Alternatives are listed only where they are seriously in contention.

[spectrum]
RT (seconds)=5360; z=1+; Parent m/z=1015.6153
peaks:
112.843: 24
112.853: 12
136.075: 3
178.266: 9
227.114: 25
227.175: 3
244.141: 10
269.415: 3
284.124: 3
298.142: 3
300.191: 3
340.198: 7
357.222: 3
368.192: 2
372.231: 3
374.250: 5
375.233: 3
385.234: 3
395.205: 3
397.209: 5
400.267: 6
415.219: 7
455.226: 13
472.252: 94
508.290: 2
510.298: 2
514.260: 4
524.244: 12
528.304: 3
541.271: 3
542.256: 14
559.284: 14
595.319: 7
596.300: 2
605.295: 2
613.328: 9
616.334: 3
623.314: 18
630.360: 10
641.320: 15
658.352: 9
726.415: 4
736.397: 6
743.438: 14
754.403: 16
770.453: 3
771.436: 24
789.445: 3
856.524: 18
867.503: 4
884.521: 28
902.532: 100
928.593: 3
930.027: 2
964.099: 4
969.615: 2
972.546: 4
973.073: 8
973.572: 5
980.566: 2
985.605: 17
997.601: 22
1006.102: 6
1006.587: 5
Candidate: SRLDSVLLL (prob. 99%)
Mods: none
Molecular formula: C45H82N12O14
Precursor error: +0.7 ppm
Backbone bonds with an ion: 7 of 8
Protein match: Exosome complex component RRP4 (EXOSC2, Q13868)
Position in protein: 102-110
Taxon: Homo sapiens
Observed mass: 1014.608 Da
Interpreted peaks:
- y2-H2O, 227.175
- b2, 244.141
- internal-SVL, 300.191
- b3, 357.222
- internal-LDSV, 415.219
- b4-NH3, 455.226
- b4, 472.252
- b5-H2O, 541.271
- b5-NH3, 542.256
- b5, 559.284
- a6, 630.360
- b6-NH3, 641.320
- b6, 658.352
- a7, 743.438
- b7-NH3, 754.403
- b7, 771.436
- a8, 856.524
- b8-NH3, 867.503
- b8, 884.521
- parent-H2O, 997.601

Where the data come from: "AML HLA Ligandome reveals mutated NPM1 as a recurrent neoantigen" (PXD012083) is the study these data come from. The biological source of the sample is Homo sapiens. The sample: clinical group: acute myeloid leukemia; extract: HLA-bound peptides (immunoprecipitation). Enzyme: none (no digestion step). The data were collected using HCD fragmentation.